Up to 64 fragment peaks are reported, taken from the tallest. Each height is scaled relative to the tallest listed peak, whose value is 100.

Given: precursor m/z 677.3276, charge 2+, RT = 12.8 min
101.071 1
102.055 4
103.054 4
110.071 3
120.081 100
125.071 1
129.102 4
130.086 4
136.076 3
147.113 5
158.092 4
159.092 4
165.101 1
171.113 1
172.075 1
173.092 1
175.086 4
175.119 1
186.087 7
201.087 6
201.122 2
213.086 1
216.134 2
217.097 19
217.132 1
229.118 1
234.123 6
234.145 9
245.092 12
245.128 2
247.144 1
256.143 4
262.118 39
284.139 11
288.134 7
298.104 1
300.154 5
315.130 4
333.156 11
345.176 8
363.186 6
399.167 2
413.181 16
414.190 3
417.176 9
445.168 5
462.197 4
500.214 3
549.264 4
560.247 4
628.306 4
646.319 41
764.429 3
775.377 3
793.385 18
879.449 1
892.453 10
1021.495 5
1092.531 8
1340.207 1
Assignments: 147.113 -> y1 +K | 234.145 -> y2 +S | 363.186 -> y3 +E | 549.264 -> y4 +W | 646.319 -> y5 +P | 793.385 -> y6 +F | 892.453 -> y7 +V | 1021.495 -> y8 +E | 1092.531 -> y9 +A | 262.118 -> b2 +FN | 333.156 -> b3 +A | 462.197 -> b4 +E | 129.102 -> y1-H2O | 130.086 -> y1-NH3 | 216.134 -> y2-H2O | 345.176 -> y3-H2O | 628.306 -> y5-H2O | 775.377 -> y6-H2O | 245.092 -> b2-NH3 | 445.168 -> b4-NH3 | 234.123 -> a2 | 158.092 -> int. NA-CO | 173.092 -> int. AE-CO | 186.087 -> int. NA | 201.087 -> int. AE | 201.122 -> int. EV-CO | 217.132 -> int. FP-CO | 229.118 -> int. EV | 245.128 -> int. FP | 247.144 -> int. VF | 256.143 -> int. PW-CO | 284.139 -> int. PW | 300.154 -> int. AEV | 315.130 -> int. NAE | 413.181 -> int. PWE | 500.214 -> int. PWES | 560.247 -> int. FPWE | 102.055 -> imm. E | 120.081 -> imm. F | 159.092 -> imm. W
Call: FNAEVFPWESK [99%]
Monoisotopic mass: 1352.6401 Da; Explained intensity: 85%; Cleavages seen: 9 of 10; Source protein: Glutamine synthetase (glnA, P94845); Protein positions: 459-469; Observed mass: 1352.641 Da; Order not fixed by the main ion series: F1-N2

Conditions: Experimental condition: organism: Helicobacter pylori. Enzymatic digestion was performed using trypsin.